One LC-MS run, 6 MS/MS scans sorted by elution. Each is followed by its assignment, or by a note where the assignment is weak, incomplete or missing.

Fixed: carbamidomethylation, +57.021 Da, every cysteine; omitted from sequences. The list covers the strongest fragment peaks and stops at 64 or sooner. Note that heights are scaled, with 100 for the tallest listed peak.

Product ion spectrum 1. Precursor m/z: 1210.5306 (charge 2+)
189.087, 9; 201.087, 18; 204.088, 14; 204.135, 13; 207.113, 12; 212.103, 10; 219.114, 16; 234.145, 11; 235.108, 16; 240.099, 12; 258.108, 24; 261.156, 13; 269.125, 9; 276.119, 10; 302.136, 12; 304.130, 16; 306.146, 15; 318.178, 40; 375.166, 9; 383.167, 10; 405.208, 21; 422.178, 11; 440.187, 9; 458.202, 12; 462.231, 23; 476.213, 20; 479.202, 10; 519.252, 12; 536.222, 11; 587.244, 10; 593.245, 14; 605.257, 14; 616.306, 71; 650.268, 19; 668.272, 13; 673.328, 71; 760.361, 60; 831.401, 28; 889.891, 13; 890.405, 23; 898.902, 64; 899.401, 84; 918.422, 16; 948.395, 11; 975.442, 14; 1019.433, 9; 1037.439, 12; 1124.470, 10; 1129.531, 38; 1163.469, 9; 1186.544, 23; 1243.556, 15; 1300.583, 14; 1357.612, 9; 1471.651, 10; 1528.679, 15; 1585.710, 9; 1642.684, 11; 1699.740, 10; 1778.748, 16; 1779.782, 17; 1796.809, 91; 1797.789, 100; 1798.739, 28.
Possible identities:
1. TSSFAEPGGGGGGGGGGPGGSASGPGGSGGGK with an M+1 precursor - 0.99
Backbone bonds with an ion: 24 of 31
Peaks accounted for:
- b2, 189.087
- internal AE, 201.087
- y2, 204.135
- internal SF-CO, 207.113
- internal PGG, 212.103
- internal FA, 219.114
- internal SF, 235.108
- b3-H2O, 258.108
- y3, 261.156
- internal PGGG, 269.125
- b3, 276.119
- internal SFA, 306.146
- y4, 318.178
- internal PGGGGG, 383.167
- y5, 405.208
- y6, 462.231
- b5-H2O, 476.213
- y7, 519.252
- b6-H2O, 605.257
- y8, 616.306
- y9, 673.328
- y10, 760.361
- y11, 831.401
- y26-H2O(2+), 889.891
- y26(2+), 898.902
- y26(2+) isotope, 899.401
- y12, 918.422
- b11, 948.395
- y13, 975.442
- y15, 1129.531
- y16, 1186.544
- y17, 1243.556
- y18, 1300.583
- y19, 1357.612
- y21, 1471.651
- y22, 1528.679
- y23, 1585.710
- y25, 1699.740
- y26-NH3, 1779.782
- y26, 1796.809

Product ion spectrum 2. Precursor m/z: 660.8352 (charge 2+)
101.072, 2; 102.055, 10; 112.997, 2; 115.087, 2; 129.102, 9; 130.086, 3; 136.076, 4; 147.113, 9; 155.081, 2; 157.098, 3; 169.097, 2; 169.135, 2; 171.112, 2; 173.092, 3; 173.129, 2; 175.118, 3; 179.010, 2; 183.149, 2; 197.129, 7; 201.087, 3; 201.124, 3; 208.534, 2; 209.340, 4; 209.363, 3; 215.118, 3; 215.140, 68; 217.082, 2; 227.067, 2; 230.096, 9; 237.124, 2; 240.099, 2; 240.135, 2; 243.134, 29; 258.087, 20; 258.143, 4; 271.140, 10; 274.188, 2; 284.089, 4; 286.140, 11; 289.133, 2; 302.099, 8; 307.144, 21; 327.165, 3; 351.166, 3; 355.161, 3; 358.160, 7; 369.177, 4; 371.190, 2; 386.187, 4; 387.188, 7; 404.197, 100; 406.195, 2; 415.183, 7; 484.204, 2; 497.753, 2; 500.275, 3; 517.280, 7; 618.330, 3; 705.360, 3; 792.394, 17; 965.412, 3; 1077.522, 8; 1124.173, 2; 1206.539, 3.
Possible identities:
1. IEDGISSTLPCK with an M+1 precursor - 0.99
Backbone bonds with an ion: 10 of 11
Peaks accounted for:
- Imm-E, 102.055
- y1-H2O, 129.102
- y1-NH3, 130.086
- y1, 147.113
- internal GI, 171.112
- internal IS-CO, 173.129
- internal IS, 201.124
- a2, 215.140
- b2, 243.134
- internal EDG-H2O, 284.089
- internal DGI, 286.140
- y2-H2O, 289.133
- internal EDG, 302.099
- y2, 307.144
- b3, 358.160
- y3-H2O, 386.187
- a4, 387.188
- y3, 404.197
- b4, 415.183
- y4, 517.280
- y5, 618.330
- y6, 705.360
- y7, 792.394
- y10, 1077.522

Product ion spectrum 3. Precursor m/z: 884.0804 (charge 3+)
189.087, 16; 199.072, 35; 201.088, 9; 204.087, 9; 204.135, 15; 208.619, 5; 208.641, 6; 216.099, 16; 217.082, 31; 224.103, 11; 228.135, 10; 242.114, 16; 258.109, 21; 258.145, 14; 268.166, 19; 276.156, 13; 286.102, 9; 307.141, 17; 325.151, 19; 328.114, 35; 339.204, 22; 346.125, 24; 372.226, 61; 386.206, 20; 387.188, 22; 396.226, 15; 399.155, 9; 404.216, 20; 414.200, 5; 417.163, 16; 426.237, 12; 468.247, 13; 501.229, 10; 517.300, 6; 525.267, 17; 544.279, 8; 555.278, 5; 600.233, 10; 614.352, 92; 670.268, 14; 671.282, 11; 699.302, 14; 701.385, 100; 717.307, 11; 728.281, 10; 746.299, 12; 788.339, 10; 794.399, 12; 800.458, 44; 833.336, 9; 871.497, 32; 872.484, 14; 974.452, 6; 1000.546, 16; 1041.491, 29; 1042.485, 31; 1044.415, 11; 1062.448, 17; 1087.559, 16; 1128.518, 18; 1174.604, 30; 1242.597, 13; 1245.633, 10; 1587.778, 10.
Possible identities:
1. DTEAGGSQSQTPGSTASSEAVSPLQEK with an M+1 precursor - 0.99
Backbone bonds with an ion: 17 of 26
Peaks accounted for:
- a2, 189.087
- b2-H2O, 199.072
- internal EA, 201.088
- internal SQ, 216.099
- b2, 217.082
- internal PGS-H2O, 224.103
- internal PGS, 242.114
- internal QE, 258.109
- y2-H2O, 258.145
- y2, 276.156
- b3-H2O, 328.114
- internal PLQ, 339.204
- b3, 346.125
- y3-H2O, 386.206
- y3-NH3, 387.188
- b4-H2O, 399.155
- y3, 404.216
- internal SQTP, 414.200
- b4, 417.163
- internal SPLQ, 426.237
- internal PLQE, 468.247
- internal PGSTAS, 501.229
- y4, 517.300
- y10(2+), 544.279
- b7-H2O, 600.233
- y5, 614.352
- y6, 701.385
- b8-H2O, 728.281
- b8, 746.299
- y16(2+), 794.399
- y7, 800.458
- b9, 833.336
- y8, 871.497
- y9, 1000.546
- b11-H2O, 1044.415
- b11, 1062.448
- y10, 1087.559
- y11, 1174.604
- y12, 1245.633
- y16, 1587.778

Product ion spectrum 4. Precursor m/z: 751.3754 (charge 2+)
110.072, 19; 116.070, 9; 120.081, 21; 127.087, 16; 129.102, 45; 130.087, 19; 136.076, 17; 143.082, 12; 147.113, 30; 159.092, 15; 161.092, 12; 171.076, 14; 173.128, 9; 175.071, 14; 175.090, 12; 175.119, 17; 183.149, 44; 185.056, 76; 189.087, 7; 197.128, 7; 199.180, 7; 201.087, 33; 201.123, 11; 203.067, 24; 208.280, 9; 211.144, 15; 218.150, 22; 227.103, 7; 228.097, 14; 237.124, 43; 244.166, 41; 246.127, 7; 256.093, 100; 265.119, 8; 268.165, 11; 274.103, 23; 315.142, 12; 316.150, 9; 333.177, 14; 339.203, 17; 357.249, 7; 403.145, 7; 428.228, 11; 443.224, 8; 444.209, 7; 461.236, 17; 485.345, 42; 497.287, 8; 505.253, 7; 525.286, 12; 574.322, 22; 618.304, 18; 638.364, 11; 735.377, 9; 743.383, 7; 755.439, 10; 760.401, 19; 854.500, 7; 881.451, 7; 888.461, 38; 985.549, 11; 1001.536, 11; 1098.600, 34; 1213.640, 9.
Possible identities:
1. DSAEPLGAWLQDAK with an M+1 precursor - 0.99
Backbone bonds with an ion: 11 of 13
Peaks accounted for:
- y1-H2O, 129.102
- y1-NH3, 130.087
- y1, 147.113
- Imm-W, 159.092
- a2, 175.071
- internal PL-CO, 183.149
- b2-H2O, 185.056
- internal AE, 201.087
- y2-NH3, 201.123
- b2, 203.067
- internal PL, 211.144
- y2, 218.150
- internal EP, 227.103
- b3-H2O, 256.093
- internal PLG, 268.165
- b3, 274.103
- y3-NH3, 316.150
- y3, 333.177
- internal PLGA, 339.203
- b4, 403.145
- internal WLQ, 428.228
- y4-H2O, 443.224
- y4-NH3, 444.209
- y4, 461.236
- internal PLGAW, 525.286
- y5, 574.322
- internal PLGAWL, 638.364
- y6-NH3, 743.383
- y6, 760.401
- y8, 888.461
- y9, 1001.536
- y10, 1098.600

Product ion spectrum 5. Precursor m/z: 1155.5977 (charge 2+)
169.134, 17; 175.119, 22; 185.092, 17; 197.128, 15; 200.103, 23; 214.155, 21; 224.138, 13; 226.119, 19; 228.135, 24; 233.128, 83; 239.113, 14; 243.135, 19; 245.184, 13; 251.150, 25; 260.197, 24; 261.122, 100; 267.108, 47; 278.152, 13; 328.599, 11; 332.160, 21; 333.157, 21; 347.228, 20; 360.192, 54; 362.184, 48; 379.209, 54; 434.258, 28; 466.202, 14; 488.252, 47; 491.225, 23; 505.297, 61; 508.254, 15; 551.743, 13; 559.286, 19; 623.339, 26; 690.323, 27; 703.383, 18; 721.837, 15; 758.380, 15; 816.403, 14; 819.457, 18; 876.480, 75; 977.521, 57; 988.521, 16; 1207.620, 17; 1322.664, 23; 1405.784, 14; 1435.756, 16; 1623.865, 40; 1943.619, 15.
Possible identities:
1. GAAPYVQAFDSLLTGPVAEYLK - 0.90
Backbone bonds with an ion: 10 of 21
Peaks accounted for:
- b3, 200.103
- y2, 260.197
- internal APY, 332.160
- internal PYV, 360.192
- internal PYVQ, 488.252
- b6, 559.286
- y5, 623.339
- y13(2+), 703.383
- b8, 758.380
- y7, 819.457
- y8, 876.480
- y9, 977.521
- y15, 1623.865

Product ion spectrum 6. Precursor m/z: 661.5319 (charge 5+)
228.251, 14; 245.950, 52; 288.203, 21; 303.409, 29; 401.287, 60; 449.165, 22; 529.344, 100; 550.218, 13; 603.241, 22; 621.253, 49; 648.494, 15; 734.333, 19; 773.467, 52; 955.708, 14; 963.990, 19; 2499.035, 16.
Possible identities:
1. TAFDDAIAELDTLNEDSYKDSTLIMQLLR with an M+2 precursor - 0.50
2. TAFDDAIAELDTLN(+0.98)EDSYKDSTLIMQLLR with an M+1 precursor - 0.40
Deamidation and a 13C precursor both add about 1 Da.
Peaks accounted for (first sequence):
- y2, 288.203
- y3, 401.287
- internal AFDD, 449.165
- y4, 529.344
- b5, 550.218
- b6-H2O, 603.241
- b6, 621.253
- b7, 734.333
- y6, 773.467

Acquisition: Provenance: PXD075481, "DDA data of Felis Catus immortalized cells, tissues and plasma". The sample derives from Felis catus. Resource study building a PeptideAtlas of the domestic cat proteome from immortalized feline cell lines, several tissues and serum using DDA proteomics. Tissues come from a single healthy cat, acquired as technical replicate runs; the aim is identification coverage, not comparison between groups. Conditions of this sample: material: brain tissue; health: healthy. Peptides were generated by digestion with trypsin. Spectra were acquired by HCD fragmentation; the instrument was Q Exactive HF.